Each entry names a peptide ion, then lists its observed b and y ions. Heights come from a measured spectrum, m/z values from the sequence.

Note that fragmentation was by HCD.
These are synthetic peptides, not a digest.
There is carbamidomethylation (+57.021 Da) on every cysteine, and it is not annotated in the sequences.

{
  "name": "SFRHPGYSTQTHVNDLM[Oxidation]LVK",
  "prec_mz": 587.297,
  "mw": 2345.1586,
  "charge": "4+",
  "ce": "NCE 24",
  "mass": [147.113, 341.675, 467.222, 528.268, 576.601, 606.973, 663.307, 751.388],
  "abundance": [9.1, 9.1, 9.1, 54.5, 9.1, 100.0, 18.2, 9.1],
  "ion": ["y1", "b6++", "b12+++", "b4", "b15+++", "y16+++", "b17+++", "y13++"]
}

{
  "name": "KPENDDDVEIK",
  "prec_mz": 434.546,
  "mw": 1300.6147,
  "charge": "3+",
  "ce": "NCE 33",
  "mass": [147.113, 226.155, 260.197, 350.151, 355.198, 389.239, 469.241, 488.308, 584.267, 603.335, 699.294, 718.362, 814.321],
  "abundance": [100.0, 40.3, 58.1, 4.8, 22.6, 37.1, 11.3, 33.9, 38.7, 32.2, 16.1, 6.5, 25.8],
  "ion": ["y1", "b2", "y2", "b6++", "b3", "y3", "b4", "y4", "b5", "y5", "b6", "y6", "b7"]
}

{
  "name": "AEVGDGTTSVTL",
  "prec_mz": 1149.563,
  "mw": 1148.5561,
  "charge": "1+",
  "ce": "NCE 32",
  "mass": [201.087, 233.150, 300.155, 357.177, 472.204, 529.225, 630.273, 731.321, 818.353],
  "abundance": [100.0, 31.0, 52.0, 18.0, 41.0, 37.0, 53.0, 23.0, 24.0],
  "ion": ["b2", "y2", "b3", "b4", "b5", "b6", "b7", "b8", "b9"]
}

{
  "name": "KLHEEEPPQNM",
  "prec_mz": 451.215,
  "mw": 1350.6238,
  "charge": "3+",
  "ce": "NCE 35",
  "mass": [150.058, 242.186, 264.101, 319.169, 379.245, 383.690, 432.217, 480.743, 508.288, 544.772, 637.330, 766.373, 863.426],
  "abundance": [23.0, 4.0, 14.0, 3.0, 10.0, 20.0, 100.0, 26.0, 4.0, 7.0, 6.0, 23.0, 9.0],
  "ion": ["y1", "b2", "y2", "b5++", "b3", "b6++", "b7++", "b8++", "b4", "b9++", "b5", "b6", "b7"]
}